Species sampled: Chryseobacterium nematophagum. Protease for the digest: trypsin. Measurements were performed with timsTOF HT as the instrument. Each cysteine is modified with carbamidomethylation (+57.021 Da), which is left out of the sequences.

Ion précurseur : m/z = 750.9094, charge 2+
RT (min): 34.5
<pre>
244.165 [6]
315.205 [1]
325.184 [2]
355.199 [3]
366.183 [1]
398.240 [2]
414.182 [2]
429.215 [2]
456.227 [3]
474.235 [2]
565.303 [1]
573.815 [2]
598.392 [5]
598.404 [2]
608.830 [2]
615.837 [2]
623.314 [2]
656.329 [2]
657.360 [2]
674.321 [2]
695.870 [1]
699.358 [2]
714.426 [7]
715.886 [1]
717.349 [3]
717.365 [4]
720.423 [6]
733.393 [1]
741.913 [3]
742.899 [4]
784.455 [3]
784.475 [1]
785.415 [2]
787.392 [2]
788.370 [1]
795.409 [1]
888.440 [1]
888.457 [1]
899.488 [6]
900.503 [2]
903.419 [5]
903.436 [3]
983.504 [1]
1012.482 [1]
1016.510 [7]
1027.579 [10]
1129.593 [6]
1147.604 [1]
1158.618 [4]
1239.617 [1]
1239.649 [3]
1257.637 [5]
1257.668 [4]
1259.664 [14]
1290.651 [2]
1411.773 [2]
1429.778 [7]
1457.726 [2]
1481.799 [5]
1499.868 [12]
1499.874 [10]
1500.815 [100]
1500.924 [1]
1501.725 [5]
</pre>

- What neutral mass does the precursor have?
  1499.804 Da, calculated as (m/z − 1.00728) × 2.

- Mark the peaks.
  {"244.165": "y2 +PK", "598.392": "y5 +LIQ", "784.455": "y7 +AD", "899.488": "y8 +D", "1027.579": "y9 +K", "1158.618": "y10 +M", "1259.664": "y11 +T", "1429.778": "y13 +GL", "474.235": "b5", "717.365": "b7 +KD", "903.419": "b9 +AD", "1016.510": "b10 +L", "1129.593": "b11 +I", "565.303": "b11++", "1257.637": "b12 +Q", "355.199": "y3-NH3", "1411.773": "y13-H2O", "325.184": "b4-H2O", "456.227": "b5-H2O", "699.358": "b7-H2O", "1239.649": "b12-H2O", "741.913": "precursor-H2O++", "1500.815": "precursor"}

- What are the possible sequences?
  AGLTMKDADLIQPK
How sure: 99%

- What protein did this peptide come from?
  Flavin reductase family protein (D1631_15145, A0A3M7TJH5), residues 113 to 126 (shared; other genes: 1).

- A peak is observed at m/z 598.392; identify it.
  The signal at m/z 598.392 is annotated y5: the last 5 residues (LIQPK), charge 1+.

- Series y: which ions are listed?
  y2, y5, y7, y8, y9, y10, y11 and y13.